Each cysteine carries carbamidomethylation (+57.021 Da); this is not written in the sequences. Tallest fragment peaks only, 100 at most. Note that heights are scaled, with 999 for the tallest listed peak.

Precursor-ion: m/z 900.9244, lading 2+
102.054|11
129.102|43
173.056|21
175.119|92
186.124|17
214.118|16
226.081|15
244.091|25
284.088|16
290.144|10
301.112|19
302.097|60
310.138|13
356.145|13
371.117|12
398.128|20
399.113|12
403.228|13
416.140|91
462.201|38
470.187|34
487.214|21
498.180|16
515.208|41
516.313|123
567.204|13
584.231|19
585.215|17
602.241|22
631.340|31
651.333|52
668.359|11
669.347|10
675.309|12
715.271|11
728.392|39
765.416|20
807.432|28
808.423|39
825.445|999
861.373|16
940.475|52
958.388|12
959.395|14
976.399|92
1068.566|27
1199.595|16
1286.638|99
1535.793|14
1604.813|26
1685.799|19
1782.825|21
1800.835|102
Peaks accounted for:
  175.119 y1 +R
  290.144 y2 +D
  403.228 y3 +L
  516.313 y4 +L
  631.340 y5 +D
  728.392 y6 +P
  825.445 y7 +P
  940.475 y8 +D
  1068.566 y9 +K
  1199.595 y10 +M
  1286.638 y11 +S
  1685.799 y15
  173.056 b2 +DG
  302.097 b3 +E
  416.140 b4 +N
  515.208 b5 +V
  602.241 b6 +S
  861.373 b8 +MK
  976.399 b9 +D
  807.432 y7-H2O
  808.423 y7-NH3
  284.088 b3-H2O
  398.128 b4-H2O
  399.113 b4-NH3
  498.180 b5-NH3
  584.231 b6-H2O
  585.215 b6-NH3
  715.271 b7-H2O
  958.388 b9-H2O
  487.214 a5
  1800.835 precursor
  186.124 int. NV-CO
  214.118 int. NV
  226.081 int. EN-H2O
  244.091 int. EN
  301.112 int. GEN
  310.138 int. DPP
  462.201 int. SMKD
  651.333 int. PPDLLD
  102.054 E immonium
  959.395 b9-H2O 13C
ID: DGENVSMKDPPDLLDR
Match probability: 0.99
Formula: C74H121N21O29S
Calculated monoisotopic mass: 1799.8360 Da
Matched intensity: 91%
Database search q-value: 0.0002
Observed mass: 1799.834 Da
Stretches of unproven order: none

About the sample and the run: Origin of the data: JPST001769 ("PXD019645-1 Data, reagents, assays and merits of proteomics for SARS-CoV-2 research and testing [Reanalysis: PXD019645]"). Enzyme used for proteolysis: trypsin. Source instrument: Orbitrap Fusion Lumos.